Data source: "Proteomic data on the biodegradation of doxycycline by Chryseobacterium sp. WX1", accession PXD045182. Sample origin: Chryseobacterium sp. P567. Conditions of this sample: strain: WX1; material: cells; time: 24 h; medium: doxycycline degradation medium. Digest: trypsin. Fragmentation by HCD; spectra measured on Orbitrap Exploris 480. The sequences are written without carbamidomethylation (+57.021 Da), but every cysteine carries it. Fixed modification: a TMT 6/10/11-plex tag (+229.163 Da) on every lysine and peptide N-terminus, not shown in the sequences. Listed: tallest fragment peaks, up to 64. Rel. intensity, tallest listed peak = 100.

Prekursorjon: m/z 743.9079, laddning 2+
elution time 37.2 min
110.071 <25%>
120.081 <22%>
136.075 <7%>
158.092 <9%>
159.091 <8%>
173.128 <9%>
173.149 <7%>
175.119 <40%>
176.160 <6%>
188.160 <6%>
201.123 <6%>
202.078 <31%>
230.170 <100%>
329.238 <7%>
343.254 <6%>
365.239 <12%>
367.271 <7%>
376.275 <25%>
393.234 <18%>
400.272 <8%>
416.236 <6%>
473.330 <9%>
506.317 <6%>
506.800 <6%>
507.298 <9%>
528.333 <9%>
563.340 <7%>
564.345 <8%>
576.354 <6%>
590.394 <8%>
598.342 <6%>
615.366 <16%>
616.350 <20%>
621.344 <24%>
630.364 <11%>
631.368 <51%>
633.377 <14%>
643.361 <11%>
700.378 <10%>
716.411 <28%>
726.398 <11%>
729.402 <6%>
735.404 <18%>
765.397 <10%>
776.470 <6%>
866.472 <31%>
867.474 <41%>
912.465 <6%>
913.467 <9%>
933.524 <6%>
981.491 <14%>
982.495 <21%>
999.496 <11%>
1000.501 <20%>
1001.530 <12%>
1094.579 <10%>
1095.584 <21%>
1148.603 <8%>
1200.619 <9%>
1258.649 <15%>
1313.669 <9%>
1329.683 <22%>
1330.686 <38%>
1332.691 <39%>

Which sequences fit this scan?
YLDGSFSISLR
ID confidence: 99%
Could also be: none found

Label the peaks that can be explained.
120.08 = F immonium, 136.08 = Y immonium, 158.09 = y1-NH3, 175.12 = y1, 230.17 = cleaved tag, 365.24 = a1, 393.23 = b1, 506.32 = b2, 621.34 = b3, 765.40 = b5, 866.47 = y8, 912.47 = b6, 981.49 = y9, 999.50 = b7, 1094.58 = y10